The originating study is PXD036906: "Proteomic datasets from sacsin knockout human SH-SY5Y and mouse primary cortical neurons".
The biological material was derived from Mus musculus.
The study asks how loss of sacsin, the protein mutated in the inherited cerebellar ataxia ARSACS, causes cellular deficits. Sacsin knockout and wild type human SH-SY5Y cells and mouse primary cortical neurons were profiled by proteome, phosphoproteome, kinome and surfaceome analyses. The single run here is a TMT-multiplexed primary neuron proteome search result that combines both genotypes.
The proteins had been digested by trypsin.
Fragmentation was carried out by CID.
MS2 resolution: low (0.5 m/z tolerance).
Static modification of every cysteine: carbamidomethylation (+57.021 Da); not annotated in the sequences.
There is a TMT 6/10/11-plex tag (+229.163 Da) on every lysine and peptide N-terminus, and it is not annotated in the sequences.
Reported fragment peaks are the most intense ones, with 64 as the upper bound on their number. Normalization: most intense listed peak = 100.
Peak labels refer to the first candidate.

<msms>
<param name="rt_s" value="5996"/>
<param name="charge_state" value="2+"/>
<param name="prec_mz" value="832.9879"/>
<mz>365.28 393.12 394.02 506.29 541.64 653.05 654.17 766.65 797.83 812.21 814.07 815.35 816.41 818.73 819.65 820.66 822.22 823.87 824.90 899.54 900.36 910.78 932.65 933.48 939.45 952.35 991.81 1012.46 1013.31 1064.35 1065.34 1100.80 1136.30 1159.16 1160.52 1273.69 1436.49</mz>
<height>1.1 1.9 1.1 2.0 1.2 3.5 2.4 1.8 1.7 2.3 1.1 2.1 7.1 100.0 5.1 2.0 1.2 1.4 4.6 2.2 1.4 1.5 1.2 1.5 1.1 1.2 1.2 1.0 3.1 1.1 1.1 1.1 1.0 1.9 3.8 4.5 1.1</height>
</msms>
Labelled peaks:
899.54: y8
506.29: b2
900.36: y8 iso1
First choice: YLFLNAIANQLR
Certainty: 90%
Lower-ranked matches: nothing close
Modified residues: only the fixed ones
Molecular formula: C75[13C]4H126N19[15N]O19
Monoisotopic mass: 1663.9613 Da
Matched intensity: 3%
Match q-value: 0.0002
Observed mass: 1663.961 Da
Order not fixed by the main ion series: Y1-L2, F3-L4, N5-R12